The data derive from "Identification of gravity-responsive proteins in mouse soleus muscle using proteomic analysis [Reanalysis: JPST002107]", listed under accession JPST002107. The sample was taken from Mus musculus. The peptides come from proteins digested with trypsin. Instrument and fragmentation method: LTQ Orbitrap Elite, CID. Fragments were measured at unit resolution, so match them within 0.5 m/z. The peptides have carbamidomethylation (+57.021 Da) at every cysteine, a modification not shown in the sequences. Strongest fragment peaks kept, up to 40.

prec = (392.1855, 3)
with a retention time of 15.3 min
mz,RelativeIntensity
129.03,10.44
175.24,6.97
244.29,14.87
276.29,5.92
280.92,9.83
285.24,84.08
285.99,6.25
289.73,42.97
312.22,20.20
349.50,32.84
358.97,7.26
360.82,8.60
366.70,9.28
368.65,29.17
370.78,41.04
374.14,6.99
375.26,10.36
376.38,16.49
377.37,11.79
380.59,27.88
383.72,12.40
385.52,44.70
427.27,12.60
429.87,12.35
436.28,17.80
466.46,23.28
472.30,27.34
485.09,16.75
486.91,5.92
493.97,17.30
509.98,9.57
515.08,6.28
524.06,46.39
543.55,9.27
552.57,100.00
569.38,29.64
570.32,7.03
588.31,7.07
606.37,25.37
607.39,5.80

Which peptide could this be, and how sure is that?
AGDKSFPCHR (very strong, 99%)

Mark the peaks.
129.03: b2, 175.24: y1, 244.29: b3, 285.24: y4^2, 312.22: y2, 358.97: y5^2, 466.46: y7^2, 472.30: y3, 524.06: y8^2, 552.57: y9^2, 569.38: y4, 570.32: y4 13C, 588.31: b6-H2O, 606.37: b6, 607.39: b6 13C